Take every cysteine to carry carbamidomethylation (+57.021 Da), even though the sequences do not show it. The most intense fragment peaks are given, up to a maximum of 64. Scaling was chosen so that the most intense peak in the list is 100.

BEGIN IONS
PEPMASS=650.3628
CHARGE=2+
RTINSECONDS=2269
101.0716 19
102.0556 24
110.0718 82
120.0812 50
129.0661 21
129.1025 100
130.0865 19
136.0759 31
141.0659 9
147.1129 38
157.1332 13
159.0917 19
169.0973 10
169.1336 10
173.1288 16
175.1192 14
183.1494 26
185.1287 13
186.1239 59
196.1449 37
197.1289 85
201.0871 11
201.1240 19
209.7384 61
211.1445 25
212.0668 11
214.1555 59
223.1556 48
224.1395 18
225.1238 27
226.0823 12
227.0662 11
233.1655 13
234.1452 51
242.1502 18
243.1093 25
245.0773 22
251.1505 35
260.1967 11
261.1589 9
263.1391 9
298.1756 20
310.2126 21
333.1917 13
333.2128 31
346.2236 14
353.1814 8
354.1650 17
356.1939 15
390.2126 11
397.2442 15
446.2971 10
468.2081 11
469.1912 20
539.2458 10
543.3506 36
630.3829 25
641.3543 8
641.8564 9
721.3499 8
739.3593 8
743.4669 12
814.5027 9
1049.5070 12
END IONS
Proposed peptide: QLEDALSPIVSK
Match probability: 0.99
Modifications: none
Mass error: +2.2 ppm
Cleavages seen: 9 of 11
Measured neutral mass: 1298.711 Da
Residues whose order the peaks leave open: Q1-L2, E3-D4
Assigned peaks: 129.1025 y1-H2O, 214.1555 a2, 234.1452 y2, 147.1129 y1, 543.3506 y5, 333.2128 y3, 225.1238 b2-NH3, 630.3829 y6, 102.0556 imm(E), 310.2126 int PIV, 469.1912 b4-NH3, 298.1756 int LSP, 101.0716 a1, 130.0865 y1-NH3, 242.1502 b2, 224.1395 b2-H2O, 354.1650 b3-NH3, 397.2442 int SPIV, 743.4669 y7, 468.2081 b4-H2O, 446.2971 y4, 539.2458 b5-H2O, 814.5027 y8, 641.8564 precursor-H2O++ 13C, 641.3543 precursor-H2O++, 353.1814 b3-H2O, 739.3593 b7-H2O

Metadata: Species sampled: Macrostomum lignano. The sample: strain: DV1. Cleaved with trypsin. Fragmentation: HCD; instrument: Q Exactive.